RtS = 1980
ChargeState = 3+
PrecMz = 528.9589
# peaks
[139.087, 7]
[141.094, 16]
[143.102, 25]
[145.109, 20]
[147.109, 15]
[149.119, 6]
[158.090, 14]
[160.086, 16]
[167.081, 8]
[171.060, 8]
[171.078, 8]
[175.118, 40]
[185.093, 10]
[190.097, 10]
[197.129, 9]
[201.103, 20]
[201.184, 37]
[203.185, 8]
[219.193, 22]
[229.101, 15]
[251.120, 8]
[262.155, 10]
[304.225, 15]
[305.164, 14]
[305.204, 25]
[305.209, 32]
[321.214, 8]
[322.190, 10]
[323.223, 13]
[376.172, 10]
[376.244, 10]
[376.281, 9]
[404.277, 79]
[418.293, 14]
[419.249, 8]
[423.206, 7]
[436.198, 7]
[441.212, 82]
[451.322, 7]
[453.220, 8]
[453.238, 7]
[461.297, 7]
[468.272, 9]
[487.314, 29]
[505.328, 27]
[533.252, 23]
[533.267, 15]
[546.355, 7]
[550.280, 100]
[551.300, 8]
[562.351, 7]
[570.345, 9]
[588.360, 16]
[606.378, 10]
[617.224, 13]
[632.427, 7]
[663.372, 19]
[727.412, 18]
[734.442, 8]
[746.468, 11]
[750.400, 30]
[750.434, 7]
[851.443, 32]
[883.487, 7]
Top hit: [+304.2054]-VTTQTSLPMFR, 0.99
Calculated monoisotopic mass: 1583.8648 Da
Precursor mass error: -6.3 ppm
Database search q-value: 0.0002
Taxon: Mus musculus
Residues whose order the peaks leave open: none
Explained peaks: y1-NH3 (158.090), y1 (175.118), int(PM) (229.101), y2-NH3 (305.164), y2 (322.190), a1 (376.281), b1 (404.277), y3-NH3 (436.198), y3 (453.220), b2-H2O (487.314), b2 (505.328), y4-NH3 (533.252), y4 (550.280), b3-H2O (588.360), b3 (606.378), y5 (663.372), b4 (734.442), y6 (750.400), y7 (851.443)

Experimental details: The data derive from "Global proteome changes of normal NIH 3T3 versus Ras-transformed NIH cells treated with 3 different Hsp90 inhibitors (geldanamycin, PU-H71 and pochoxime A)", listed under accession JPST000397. Sample from Mus musculus. Conditions of this sample: material: cultured fibroblast cells; time: 24 h treatment; medium: DMEM with 10% fetal bovine serum; mixed in run: normal NIH-3T3 and Ras-transformed NIH-3T3 cells treated with vehicle (DMSO), geldanamycin, PU-H71 or pochoxime A. Digest: trypsin. Instrument: TripleTOF 5600.